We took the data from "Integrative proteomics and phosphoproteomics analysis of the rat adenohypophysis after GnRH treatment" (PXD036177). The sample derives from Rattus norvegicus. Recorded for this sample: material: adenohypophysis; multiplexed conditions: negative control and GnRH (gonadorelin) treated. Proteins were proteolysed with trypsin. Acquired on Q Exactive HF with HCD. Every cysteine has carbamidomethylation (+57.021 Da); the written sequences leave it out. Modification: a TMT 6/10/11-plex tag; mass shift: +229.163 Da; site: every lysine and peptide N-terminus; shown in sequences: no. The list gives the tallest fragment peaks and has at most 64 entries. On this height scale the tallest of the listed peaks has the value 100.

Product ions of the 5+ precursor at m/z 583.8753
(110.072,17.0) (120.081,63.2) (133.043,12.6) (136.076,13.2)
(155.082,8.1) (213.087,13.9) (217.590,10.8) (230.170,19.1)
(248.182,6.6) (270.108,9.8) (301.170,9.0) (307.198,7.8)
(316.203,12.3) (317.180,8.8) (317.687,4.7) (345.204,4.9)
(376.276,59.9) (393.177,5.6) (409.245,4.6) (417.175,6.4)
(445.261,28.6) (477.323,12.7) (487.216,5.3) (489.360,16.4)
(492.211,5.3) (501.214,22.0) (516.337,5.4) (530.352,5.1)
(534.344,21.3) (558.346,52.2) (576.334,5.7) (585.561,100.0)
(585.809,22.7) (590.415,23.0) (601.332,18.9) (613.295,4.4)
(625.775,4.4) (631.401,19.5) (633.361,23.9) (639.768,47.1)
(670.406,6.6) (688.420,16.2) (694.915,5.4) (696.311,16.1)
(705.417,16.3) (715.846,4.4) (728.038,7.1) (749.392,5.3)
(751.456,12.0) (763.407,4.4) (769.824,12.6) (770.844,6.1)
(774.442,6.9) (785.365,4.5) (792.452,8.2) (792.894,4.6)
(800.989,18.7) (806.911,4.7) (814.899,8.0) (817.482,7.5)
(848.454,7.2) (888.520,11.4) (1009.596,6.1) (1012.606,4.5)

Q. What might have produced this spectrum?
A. DMHGDSEYNIM(ox)FGPDICGPGTK
Estimated probability: 0.99

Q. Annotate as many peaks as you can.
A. 120.081 [immonium F], 376.276 [y1], 639.768 [b9 2+], 501.214 [b7 2+], 534.344 [y3], 631.401 [y4], 230.170 [whole tag], 110.072 [immonium H], 688.420 [y5], 696.311 [b10 2+], 213.087 [internal-PD], 136.076 [immonium Y], 477.323 [y2], 133.043 [immonium C(cam)], 769.824 [b11 2+], 316.203 [y4 2+], 270.108 [internal-GPD], 155.082 [internal-GP], 307.198 [y4-H2O 2+], 848.454 [y6], 670.406 [y5-H2O], 417.175 [internal-FGPD], 393.177 [b5 2+], 516.337 [y3-H2O], 492.211 [b7-H2O 2+], 613.295 [b3]

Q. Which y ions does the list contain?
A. y1, y2, y3, y4, y5 and y6.